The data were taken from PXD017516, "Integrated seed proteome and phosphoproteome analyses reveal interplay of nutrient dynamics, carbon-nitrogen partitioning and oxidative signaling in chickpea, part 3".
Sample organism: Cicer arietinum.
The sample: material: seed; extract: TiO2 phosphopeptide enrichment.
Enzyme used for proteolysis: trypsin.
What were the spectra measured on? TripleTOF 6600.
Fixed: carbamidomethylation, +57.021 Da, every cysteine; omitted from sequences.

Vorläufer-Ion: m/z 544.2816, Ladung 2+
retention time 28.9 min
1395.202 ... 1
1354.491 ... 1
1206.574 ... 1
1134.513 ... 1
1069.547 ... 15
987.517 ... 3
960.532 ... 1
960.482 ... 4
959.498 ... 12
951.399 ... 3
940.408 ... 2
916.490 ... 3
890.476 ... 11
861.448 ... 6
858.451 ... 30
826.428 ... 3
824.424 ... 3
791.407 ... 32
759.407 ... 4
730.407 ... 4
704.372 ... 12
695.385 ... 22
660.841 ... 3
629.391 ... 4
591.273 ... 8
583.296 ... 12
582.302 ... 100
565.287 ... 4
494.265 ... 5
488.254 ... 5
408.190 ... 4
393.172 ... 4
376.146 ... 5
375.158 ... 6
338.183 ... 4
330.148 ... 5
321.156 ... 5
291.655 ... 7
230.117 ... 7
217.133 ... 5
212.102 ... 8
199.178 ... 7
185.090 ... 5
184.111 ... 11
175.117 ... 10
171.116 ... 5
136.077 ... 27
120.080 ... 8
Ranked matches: {"QTYIPFYR": 0.99}
Modifications: none | Error: -1.1 ppm | Explained intensity: 59% | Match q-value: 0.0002 | From protein: ATP-dependent 6-phosphofructokinase (LOC101497369, A0A1S2Z109) | Position in protein: 412-419 | Protein's organism: Cicer arietinum
Explained peaks: immonium F 120.080 | immonium Y 136.077 | y1 175.117 | b2-H2O 212.102 | b2 230.117 | y4++ 291.655 | y2-NH3 321.156 | y2 338.183 | b3-NH3 376.146 | b3 393.172 | internal PFY 408.190 | b4-H2O 488.254 | y4-NH3 565.287 | y4 582.302 | y5 695.385 | y6 858.451 | y7 959.498